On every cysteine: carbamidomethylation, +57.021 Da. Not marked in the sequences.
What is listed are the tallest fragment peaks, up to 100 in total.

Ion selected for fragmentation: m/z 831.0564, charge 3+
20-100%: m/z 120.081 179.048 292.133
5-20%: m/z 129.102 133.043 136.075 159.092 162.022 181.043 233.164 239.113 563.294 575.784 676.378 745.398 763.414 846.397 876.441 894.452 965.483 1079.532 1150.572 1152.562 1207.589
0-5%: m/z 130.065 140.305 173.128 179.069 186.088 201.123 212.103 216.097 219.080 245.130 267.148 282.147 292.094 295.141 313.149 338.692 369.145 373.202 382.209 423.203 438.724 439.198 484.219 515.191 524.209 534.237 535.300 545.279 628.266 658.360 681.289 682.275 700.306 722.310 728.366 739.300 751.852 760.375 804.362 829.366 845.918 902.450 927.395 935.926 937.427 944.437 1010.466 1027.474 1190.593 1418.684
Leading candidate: HTGPGILSMANAGPNTNGSQFFIC
Assignment confidence: 0.99
Elemental formula: C107H163N31O34S2
Precursor error: +2.1 ppm
Matched intensity: 75%
Bond coverage: 14 of 23
From protein: Peptidyl-prolyl cis-trans isomerase A (PPIA, P62937)
Protein positions: 92-115
Observed mass: 2490.147 Da
Specificity: one end was not made by the enzyme
Marked peaks: 120.081 imm F; 133.043 imm C(cam); 173.128 int(LS-CO); 179.048 y1; 186.088 int(AN); 201.123 int(LS); 212.103 int(PN); 216.097 int(NT); 219.080 int(SM); 239.113 b2; 282.147 b6(2+); 292.133 y2; 295.141 int(PNT-H2O); 313.149 int(PNT); 338.692 b7(2+); 373.202 b8-H2O(2+); 382.209 b8(2+); 423.203 int(QFF); 438.724 b9-H2O(2+); 439.198 y3; 484.219 int(PNTNG); 535.300 a6; 545.279 b6-H2O; 563.294 b6; 575.784 b12(2+); 658.360 b7-H2O; 676.378 b7; 745.398 b8-H2O; 751.852 b16-NH3(2+); 760.375 b16(2+); 763.414 b8; 876.441 b9-H2O; 894.452 b9; 944.437 b20-H2O(2+); 965.483 b10; 1079.532 b11; 1150.572 b12; 1207.589 b13; 1418.684 b15

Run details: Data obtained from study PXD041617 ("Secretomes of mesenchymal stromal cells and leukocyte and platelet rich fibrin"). The analysed material came from Homo sapiens. The study compares the secreted proteome of human bone marrow mesenchymal stromal cells with that of leukocyte- and platelet-rich fibrin, an established growth-factor therapy, in the context of wound healing and regeneration. Conditioned media from three donors per group were analysed by label-free quantitative proteomics, with an additional pooled sample per group. Conditions of this sample: material: L-PRF conditioned medium; extract: conditioned medium, 3 kDa ultrafiltration. Digest: trypsin. Run on LTQ Orbitrap Elite, fragmented with HCD.